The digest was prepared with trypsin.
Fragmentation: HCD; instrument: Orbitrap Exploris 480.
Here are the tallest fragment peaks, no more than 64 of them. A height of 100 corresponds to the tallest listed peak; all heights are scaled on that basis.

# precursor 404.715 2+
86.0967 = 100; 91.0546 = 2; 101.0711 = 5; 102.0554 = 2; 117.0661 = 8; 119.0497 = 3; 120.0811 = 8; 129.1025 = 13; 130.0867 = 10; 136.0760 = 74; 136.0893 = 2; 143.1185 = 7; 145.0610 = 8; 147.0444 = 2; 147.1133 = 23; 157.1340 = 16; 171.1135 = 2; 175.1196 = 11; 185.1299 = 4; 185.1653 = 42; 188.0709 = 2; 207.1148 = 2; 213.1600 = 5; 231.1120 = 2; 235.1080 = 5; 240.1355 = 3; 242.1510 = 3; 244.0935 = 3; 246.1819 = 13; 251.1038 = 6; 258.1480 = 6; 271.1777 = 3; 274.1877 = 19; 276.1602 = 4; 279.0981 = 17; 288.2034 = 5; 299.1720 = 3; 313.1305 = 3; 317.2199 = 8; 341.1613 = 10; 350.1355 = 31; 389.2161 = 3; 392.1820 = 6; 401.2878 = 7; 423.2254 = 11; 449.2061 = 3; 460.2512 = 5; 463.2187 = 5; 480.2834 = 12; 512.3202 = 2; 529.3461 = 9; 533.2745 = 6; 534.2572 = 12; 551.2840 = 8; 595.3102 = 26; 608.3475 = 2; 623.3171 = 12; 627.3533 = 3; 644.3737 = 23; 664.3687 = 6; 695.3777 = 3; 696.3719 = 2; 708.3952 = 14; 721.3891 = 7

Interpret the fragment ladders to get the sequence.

From precursor m/z 404.715 and charge 2+, the neutral mass comes to 807.415 Da.

y series, C-terminal residue first, counted from water plus a proton (19.018):
y1 147.1133: +128.0955 = K
y2 276.1602: +129.0469 = E
y3 423.2254: +147.0652 = F
y4 551.2840: +128.0586 = Q
y5 664.3687: +113.0847 = L/I
y6 721.3891: +57.0204 = G
The whole peptide (MH+) lies 87.03 above the last y ion, matching S

Starting from a proton (1.007), the b series reads from the N-terminus:
b2 145.0610: +144.0537 = a mass that would fit G + S
b3 258.1480: +113.0870 = L/I
b5 533.2745: +275.1265 = a mass that would fit F + Q, or K + M(+15.99)
Last b ion to whole peptide (MH+, less water): 257.14 = a mass that would fit E + K, or R + T

For the matched peptide, SGLQFEK, the calculated mass is 807.413 Da. These steps cannot tell L from I.

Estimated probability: 0.99
What each peak is: 86.0967 immonium L/I, 101.0711 immonium Q, 102.0554 immonium E, 117.0661 a2, 120.0811 immonium F, 129.1025 y1-H2O, 130.0867 y1-NH3, 145.0610 b2, 147.1133 y1, 240.1355 b3-H2O, 258.1480 b3, 276.1602 y2, 299.1720 internal GLQ, 423.2254 y3, 533.2745 b5, 534.2572 y4-NH3, 551.2840 y4, 664.3687 y5, 721.3891 y6